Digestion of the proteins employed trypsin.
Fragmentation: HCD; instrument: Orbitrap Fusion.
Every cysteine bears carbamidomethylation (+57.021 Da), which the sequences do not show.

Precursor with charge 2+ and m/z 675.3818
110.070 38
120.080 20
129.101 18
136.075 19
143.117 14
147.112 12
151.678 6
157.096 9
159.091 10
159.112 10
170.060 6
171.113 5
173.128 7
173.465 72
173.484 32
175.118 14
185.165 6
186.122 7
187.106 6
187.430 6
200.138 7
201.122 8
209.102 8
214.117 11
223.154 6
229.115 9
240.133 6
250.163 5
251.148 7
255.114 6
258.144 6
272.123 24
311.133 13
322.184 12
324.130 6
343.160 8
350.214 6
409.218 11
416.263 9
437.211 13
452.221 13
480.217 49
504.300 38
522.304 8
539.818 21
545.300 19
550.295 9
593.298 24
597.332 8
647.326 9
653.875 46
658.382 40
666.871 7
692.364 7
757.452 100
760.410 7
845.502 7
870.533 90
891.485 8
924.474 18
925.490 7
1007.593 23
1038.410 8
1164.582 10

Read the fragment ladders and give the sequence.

The precursor has m/z 675.3818 and charge 2+, which gives a neutral mass of 1348.749 Da.

The y ladder begins at 19.018 (water plus a proton) and is read from the C-terminus:
y1 175.118: +156.100 = R
y3 416.263: +241.145 = a mass that would fit L/I + Q
y4 545.300: +129.037 = E
y5 658.382: +113.082 = L/I
y6 757.452: +99.070 = V
y7 870.533: +113.081 = L/I
y8 1007.593: +137.060 = H
Going from the last y ion to the whole peptide (MH+): 342.16 = a mass that would fit R + W

Starting from a proton (1.007), the b series reads from the N-terminus:
b? 157.096: +156.089 = a mass that would fit R, or G + V
b? 272.123: +115.027 = D
b? 343.160: +71.037 = A
b? 480.217: +137.057 = H
b? 593.298: +113.081 = L/I
b? 692.364: +99.066 = V

Result: {156.089}DAHLVLE{241.145}R, incomplete where a mass is shown. L is written for L/I.

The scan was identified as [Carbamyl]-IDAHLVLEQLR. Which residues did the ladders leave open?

156.089 = [Carbamyl]-I (calculated 156.090)
241.145 = QL (calculated 241.143)
Whole peptide: calculated 1348.746 Da, measured 1348.749.

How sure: 90%
Fragment matches:
mz,ion
175.118,y1
416.263,y3
545.300,y4
658.382,y5
757.452,y6
870.533,y7
1007.593,y8
504.300,y8++
539.818,y9++
597.332,y10++
157.096,b1
272.123,b2
343.160,b3
480.217,b4
593.298,b5
692.364,b6
129.101,a1
452.221,a4
666.871,prec-NH3++
209.102,AH internal
223.154,HL-CO internal
251.148,HL internal
322.184,AHL internal
324.130,DAH internal
350.214,HLV internal
437.211,DAHL internal
110.070,immonium H